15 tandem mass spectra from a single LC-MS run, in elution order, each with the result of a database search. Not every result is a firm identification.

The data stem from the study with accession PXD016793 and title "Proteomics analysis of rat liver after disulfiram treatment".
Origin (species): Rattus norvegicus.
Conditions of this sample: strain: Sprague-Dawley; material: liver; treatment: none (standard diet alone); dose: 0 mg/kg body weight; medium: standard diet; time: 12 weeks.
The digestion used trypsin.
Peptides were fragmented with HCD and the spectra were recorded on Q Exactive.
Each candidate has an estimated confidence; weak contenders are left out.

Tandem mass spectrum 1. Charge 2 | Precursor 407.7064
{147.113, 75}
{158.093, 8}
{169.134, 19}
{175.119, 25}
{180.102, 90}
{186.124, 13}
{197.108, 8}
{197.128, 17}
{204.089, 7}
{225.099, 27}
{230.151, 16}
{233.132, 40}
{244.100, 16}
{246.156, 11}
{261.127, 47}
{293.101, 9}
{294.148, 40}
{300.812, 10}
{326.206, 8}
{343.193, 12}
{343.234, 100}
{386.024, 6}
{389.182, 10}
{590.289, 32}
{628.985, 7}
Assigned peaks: no ion series assigned
Putative IDs: unknown

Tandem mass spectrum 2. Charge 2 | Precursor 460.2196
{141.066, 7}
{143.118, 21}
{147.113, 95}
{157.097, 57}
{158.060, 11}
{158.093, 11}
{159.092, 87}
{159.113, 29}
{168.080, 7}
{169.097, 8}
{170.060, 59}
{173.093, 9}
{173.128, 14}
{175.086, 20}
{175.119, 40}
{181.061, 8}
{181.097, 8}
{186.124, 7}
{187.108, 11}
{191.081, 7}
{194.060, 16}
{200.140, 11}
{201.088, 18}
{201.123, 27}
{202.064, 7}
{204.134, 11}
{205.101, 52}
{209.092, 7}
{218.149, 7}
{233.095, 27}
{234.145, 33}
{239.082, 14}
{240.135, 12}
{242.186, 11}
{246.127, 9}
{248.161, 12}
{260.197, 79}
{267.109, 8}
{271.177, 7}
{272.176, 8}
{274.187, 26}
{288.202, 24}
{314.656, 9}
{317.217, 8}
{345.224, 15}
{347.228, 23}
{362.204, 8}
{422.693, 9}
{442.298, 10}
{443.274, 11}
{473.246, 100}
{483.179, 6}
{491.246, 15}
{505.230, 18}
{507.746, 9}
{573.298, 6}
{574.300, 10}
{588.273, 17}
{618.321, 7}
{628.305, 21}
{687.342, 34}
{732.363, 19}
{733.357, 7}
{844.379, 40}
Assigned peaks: 158.093 y1-NH3, 175.119 y1, 205.101 a2, 233.095 b2, 473.246 y4, 588.273 y5, 687.342 y6
Putative IDs:
1) TMVDPNSR: medium, 70%

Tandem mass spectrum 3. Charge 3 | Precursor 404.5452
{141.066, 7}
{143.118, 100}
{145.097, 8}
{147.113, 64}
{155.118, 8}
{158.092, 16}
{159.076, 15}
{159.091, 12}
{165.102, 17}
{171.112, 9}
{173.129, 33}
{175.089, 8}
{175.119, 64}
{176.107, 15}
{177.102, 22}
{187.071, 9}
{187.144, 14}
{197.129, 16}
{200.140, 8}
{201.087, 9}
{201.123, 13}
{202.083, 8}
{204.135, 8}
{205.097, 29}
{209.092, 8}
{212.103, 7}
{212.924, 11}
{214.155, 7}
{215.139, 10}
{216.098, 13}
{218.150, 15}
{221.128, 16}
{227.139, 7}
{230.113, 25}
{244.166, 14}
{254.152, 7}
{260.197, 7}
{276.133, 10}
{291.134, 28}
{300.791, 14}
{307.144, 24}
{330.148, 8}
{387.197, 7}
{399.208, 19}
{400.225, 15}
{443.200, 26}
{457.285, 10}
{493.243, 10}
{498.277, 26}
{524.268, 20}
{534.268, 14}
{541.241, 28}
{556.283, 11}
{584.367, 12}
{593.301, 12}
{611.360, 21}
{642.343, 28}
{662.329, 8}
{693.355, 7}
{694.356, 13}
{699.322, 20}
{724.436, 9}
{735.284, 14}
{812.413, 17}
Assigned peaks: no ion series assigned
Putative IDs: none found

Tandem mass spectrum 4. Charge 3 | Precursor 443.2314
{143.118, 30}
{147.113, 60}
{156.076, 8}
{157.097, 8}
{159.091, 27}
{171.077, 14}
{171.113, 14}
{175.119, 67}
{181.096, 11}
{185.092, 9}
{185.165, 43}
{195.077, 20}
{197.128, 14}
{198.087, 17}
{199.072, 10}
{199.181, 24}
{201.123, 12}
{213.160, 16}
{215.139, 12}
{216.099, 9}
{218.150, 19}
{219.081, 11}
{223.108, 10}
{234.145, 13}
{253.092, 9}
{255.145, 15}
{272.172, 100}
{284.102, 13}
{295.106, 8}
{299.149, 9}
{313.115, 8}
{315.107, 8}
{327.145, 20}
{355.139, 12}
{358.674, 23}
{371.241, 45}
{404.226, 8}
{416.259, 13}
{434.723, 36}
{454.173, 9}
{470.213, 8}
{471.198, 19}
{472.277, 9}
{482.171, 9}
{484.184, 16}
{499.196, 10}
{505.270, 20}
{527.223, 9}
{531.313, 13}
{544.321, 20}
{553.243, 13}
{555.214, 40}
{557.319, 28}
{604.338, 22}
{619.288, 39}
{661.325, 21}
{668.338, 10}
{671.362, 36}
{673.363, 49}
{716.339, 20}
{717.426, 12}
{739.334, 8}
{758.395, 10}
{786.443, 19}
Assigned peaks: no ion series assigned
Putative IDs: not identified

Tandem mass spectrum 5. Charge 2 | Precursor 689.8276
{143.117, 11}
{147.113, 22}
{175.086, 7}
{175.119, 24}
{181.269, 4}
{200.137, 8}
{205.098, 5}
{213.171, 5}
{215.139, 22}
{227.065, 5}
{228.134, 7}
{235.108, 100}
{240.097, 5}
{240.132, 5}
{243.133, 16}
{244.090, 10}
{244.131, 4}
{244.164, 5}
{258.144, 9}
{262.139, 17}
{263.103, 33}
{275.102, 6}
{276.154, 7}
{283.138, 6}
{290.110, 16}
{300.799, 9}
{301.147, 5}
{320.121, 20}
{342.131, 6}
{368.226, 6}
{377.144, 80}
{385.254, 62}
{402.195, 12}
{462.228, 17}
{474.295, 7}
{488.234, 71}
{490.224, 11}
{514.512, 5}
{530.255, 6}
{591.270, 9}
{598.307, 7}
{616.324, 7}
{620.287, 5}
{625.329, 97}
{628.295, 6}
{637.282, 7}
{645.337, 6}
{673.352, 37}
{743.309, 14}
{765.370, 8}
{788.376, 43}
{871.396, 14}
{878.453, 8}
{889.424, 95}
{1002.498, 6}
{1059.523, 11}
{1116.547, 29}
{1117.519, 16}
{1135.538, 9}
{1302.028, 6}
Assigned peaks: no ion series assigned
Putative IDs: no reliable match

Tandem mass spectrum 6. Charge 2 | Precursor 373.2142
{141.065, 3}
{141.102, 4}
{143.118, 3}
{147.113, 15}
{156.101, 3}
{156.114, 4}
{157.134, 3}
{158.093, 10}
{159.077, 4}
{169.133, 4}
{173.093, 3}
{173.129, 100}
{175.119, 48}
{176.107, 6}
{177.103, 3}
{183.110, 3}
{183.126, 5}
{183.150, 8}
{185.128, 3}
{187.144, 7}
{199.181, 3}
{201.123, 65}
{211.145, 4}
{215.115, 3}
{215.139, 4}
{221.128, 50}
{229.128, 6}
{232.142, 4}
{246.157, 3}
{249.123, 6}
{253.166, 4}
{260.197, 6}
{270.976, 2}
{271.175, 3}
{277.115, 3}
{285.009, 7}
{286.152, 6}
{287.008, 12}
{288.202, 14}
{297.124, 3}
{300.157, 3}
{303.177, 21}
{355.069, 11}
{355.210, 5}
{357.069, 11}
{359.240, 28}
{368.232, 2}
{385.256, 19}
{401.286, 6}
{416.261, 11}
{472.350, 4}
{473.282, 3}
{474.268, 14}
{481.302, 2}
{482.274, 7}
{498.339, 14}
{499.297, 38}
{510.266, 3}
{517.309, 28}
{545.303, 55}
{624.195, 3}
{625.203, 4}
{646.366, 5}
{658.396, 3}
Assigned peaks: 157.134 int. LA-CO, 158.093 y1-NH3, 173.129 a2, 175.119 y1, 183.110 b2-H2O, 185.128 int. LA, 201.123 b2, 229.128 y2-NH3, 246.157 y2, 300.157 int. LAD, 359.240 y3, 474.268 y4, 545.303 y5, 658.396 y6
Putative IDs:
1) SLADIAR: fairly high, 90%
PTMs: none
Chemical formula: C31H56N10O11
Calculated monoisotopic mass: 744.4130 Da
Precursor error: +1.1 ppm
Intensity explained: 46%

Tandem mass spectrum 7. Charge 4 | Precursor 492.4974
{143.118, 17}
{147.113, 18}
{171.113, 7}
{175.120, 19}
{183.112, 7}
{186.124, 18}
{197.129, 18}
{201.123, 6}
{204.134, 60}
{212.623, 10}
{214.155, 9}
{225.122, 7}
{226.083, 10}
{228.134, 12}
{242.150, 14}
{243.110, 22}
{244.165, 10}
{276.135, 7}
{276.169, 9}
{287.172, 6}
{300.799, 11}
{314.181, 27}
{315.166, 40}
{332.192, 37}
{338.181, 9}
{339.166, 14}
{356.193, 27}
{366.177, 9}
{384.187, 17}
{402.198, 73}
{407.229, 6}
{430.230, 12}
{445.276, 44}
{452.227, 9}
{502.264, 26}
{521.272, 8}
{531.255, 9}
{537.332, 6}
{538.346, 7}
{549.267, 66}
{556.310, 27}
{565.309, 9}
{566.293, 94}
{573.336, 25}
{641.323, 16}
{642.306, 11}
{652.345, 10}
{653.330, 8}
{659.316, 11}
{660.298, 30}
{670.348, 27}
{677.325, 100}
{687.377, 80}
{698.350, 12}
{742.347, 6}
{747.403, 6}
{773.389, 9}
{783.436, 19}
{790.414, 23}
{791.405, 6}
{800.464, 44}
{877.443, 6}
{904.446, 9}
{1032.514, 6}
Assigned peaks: no ion series assigned
Putative IDs: unassigned
Some peaks fit a peptide that may have been co-isolated: KGTDFQLNQLQGK/3 at m/z 492.93, with 147.113 y1, 186.124 b2, 204.134 y2, 287.172 b3, 332.192 y3, 402.198 b4, 445.276 y4, 549.267 b5, 573.336 y5, 677.325 b6, 687.377 y6, 790.414 b7, 800.464 y7, 904.446 b8, 1032.514 b9

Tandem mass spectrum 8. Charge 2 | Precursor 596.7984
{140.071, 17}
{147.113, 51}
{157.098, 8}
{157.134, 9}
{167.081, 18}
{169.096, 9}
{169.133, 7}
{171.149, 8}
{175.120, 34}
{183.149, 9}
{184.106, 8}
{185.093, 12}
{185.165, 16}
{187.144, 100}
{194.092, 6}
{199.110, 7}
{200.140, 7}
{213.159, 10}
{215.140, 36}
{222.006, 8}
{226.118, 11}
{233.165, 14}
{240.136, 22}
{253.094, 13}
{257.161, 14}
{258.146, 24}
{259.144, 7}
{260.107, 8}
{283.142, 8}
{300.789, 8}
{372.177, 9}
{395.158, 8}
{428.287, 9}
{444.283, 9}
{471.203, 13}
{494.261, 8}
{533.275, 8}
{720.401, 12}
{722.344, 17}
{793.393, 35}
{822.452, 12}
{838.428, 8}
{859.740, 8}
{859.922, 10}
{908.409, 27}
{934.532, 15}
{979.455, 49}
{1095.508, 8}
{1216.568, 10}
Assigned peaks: no ion series assigned
Putative IDs: no confident match

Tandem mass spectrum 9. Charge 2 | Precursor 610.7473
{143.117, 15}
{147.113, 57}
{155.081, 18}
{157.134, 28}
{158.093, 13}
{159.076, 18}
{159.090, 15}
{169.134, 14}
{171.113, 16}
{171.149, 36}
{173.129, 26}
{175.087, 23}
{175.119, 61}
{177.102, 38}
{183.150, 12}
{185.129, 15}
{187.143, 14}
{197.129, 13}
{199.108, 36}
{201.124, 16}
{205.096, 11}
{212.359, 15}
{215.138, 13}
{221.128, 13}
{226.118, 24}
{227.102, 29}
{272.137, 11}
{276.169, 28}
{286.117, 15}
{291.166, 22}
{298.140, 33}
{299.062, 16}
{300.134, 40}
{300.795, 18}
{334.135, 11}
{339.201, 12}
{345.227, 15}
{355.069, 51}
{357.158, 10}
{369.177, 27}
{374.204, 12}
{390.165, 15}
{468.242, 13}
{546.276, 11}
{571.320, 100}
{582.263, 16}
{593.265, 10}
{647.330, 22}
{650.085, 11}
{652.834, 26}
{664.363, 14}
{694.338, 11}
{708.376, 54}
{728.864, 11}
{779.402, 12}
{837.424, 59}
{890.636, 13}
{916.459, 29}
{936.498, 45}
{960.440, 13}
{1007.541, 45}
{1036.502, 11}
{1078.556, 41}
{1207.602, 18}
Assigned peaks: no ion series assigned
Putative IDs: unknown

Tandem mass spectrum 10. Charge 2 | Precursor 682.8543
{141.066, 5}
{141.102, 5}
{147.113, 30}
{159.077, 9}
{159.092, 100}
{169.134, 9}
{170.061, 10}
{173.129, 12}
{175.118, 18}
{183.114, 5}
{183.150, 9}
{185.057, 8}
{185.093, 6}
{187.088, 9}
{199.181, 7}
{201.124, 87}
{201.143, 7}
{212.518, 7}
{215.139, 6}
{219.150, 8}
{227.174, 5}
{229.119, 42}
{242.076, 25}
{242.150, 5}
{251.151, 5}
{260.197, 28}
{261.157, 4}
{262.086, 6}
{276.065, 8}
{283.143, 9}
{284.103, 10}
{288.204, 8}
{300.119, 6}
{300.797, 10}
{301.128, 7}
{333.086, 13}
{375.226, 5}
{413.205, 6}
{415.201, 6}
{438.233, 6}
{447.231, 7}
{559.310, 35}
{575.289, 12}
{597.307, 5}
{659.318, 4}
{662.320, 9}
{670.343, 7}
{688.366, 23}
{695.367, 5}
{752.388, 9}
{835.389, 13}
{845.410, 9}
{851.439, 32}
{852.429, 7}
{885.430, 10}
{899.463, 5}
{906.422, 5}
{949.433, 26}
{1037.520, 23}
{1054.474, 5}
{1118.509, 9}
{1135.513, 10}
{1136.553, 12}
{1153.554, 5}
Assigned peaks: 159.092 imm(W), 175.118 y1, 201.124 a2, 229.119 b2, 242.150 int. IQ, 447.231 y4, 575.289 y5, 659.318 b5-H2O, 688.366 y6, 851.439 y7, 1037.520 y8
Putative IDs:
1) VEVWYIQGSQR: high, 98%
PTMs: none
Chemical formula: C62H93N17O18
Calculated monoisotopic mass: 1363.6884 Da
Precursor error: +4.1 ppm
Intensity explained: 41%
Likely interfering peptide: DIWNM[Oxidation]EPSDLK/2 at m/z 682.31, with 147.113 y1, 260.197 y2, 375.226 y3, 415.201 b3, 559.310 y5, 835.389 y7, 949.433 y8, 1135.513 y9

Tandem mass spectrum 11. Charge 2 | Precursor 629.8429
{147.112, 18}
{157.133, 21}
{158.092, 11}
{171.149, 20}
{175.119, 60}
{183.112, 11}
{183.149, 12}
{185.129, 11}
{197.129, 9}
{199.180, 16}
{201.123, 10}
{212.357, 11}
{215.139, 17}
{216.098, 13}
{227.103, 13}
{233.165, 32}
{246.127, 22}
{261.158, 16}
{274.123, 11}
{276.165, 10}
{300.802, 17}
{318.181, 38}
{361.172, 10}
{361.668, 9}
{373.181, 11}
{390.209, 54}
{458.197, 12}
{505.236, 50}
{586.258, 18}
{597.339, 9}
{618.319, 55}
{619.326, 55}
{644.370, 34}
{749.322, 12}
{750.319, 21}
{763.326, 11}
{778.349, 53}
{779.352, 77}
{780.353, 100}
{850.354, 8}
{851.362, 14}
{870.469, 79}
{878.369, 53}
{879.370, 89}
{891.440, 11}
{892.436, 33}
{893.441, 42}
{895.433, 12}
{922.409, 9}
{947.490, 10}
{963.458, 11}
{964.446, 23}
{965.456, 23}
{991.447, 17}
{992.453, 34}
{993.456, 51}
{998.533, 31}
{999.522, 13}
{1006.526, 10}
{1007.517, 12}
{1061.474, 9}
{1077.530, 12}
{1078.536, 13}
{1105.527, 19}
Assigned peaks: 158.092 y1-NH3, 175.119 y1, 233.165 a2, 261.158 b2, 318.181 b3, 644.370 y6, 870.469 y8, 998.533 y10
Putative IDs:
1) LFGAPEPSTIAR: medium, 70%

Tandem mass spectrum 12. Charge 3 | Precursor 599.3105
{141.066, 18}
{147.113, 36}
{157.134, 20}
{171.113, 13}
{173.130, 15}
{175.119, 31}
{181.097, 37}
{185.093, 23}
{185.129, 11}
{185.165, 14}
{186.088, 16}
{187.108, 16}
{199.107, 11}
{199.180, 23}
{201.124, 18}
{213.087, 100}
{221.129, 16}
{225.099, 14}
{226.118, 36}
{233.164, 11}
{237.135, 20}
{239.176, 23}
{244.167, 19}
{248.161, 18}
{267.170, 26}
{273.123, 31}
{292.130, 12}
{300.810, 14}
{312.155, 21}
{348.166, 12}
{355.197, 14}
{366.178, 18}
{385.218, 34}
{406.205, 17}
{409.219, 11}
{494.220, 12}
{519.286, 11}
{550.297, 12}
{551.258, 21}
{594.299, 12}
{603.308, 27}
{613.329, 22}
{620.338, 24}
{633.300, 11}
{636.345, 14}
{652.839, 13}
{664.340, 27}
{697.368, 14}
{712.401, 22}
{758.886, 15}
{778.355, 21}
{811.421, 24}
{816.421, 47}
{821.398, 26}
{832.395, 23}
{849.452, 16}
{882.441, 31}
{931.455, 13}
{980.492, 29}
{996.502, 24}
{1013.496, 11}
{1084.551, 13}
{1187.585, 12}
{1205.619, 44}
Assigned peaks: no ion series assigned
Putative IDs: not identified
Some peaks fit a peptide that may have been co-isolated: GGAEVHIFAPDVPQMHVIDHTK/4 at m/z 600.30, with 147.113 y1, 186.088 b3, 248.161 y2, 385.218 y3, 551.258 b6, 613.329 y5, 664.340 b7, 712.401 y6, 849.452 y7, 882.441 b9, 980.492 y8

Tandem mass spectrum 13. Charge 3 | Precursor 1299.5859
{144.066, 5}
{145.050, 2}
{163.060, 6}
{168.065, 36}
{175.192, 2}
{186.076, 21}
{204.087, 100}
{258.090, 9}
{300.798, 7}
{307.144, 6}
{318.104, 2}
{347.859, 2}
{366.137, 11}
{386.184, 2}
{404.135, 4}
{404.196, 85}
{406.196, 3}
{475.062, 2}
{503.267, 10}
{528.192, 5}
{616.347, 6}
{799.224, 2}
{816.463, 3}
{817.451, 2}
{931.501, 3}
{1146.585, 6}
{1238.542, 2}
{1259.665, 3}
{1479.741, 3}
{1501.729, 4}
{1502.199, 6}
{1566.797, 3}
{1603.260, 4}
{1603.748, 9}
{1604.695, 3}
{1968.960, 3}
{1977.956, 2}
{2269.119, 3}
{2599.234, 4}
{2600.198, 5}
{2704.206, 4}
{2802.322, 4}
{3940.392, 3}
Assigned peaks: no ion series assigned
Putative IDs: no confident match

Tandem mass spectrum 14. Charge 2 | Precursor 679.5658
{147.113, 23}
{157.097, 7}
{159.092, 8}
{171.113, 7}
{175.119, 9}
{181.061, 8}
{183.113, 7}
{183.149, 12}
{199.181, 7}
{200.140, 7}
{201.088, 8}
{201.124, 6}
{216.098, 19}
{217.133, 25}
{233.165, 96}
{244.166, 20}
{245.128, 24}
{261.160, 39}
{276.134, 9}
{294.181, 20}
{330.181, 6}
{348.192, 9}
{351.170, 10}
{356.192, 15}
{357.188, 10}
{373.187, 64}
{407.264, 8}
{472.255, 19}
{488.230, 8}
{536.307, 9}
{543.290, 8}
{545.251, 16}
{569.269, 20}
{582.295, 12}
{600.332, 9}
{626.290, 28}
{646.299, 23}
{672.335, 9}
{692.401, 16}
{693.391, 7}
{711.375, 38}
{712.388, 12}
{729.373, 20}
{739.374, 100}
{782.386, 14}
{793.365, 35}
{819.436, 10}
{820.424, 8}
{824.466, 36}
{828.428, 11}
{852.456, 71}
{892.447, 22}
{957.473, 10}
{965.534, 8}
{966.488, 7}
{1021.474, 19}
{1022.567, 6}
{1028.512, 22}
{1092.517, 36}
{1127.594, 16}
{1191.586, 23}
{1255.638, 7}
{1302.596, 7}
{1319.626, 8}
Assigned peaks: no ion series assigned
Putative IDs: unassigned
Some peaks fit a peptide that may have been co-isolated: FLSQPFQVAEVFTGHM[Oxidation]GK/3 at m/z 680.34, with 147.113 y1, 261.160 b2, 348.192 b3, 351.170 y3, 488.230 y4, 545.251 y5, 646.299 y6, 793.365 y7, 1021.474 y9, 1092.517 y10, 1191.586 y11

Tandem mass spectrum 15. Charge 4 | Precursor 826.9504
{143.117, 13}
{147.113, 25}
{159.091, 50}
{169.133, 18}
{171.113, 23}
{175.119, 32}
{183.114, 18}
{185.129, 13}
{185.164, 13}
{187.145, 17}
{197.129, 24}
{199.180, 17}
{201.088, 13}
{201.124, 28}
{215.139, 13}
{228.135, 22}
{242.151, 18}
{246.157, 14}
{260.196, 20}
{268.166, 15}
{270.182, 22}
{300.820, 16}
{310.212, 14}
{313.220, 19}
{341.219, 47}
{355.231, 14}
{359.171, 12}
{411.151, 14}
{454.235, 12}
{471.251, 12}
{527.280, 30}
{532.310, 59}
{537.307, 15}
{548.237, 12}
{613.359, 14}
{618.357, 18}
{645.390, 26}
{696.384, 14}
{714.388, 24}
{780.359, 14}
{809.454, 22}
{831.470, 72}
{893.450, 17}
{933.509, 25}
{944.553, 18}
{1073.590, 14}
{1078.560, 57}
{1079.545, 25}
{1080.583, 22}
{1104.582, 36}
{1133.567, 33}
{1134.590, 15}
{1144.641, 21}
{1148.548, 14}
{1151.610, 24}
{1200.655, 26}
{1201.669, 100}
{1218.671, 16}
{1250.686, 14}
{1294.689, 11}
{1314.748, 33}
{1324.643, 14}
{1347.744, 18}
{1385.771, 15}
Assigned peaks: no ion series assigned
Putative IDs: no confident match